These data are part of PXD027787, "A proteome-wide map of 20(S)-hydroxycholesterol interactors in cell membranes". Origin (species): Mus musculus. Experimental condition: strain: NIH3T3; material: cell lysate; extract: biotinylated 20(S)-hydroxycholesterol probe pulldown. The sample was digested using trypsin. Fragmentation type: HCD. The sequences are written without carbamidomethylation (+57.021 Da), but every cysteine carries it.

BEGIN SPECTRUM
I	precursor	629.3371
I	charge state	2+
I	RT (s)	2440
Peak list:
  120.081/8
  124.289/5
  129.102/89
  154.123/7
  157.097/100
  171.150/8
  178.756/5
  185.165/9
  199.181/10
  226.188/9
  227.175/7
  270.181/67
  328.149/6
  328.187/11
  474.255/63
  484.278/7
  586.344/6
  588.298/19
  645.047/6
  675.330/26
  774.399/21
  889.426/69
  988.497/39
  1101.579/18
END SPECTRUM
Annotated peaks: 474.255 -> y4 | 588.298 -> y5 | 675.330 -> y6 | 774.399 -> y7 | 889.426 -> y8 | 988.497 -> y9 | 1101.579 -> y10 | 157.097 -> b1 | 270.181 -> b2 | 484.278 -> b4 | 129.102 -> a1 | 328.149 -> internal PTE | 328.187 -> internal LVD
Call: (+43.01)-ILVDVSNPTEK
Chance of being right: 85%
Chemical formula: C54H92N14O20
Calculated monoisotopic mass: 1256.6612 Da
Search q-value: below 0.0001
Protein: Metalloreductase STEAP3 (Steap3, Q8CI59)
Residues whose order the peaks leave open: P8-K11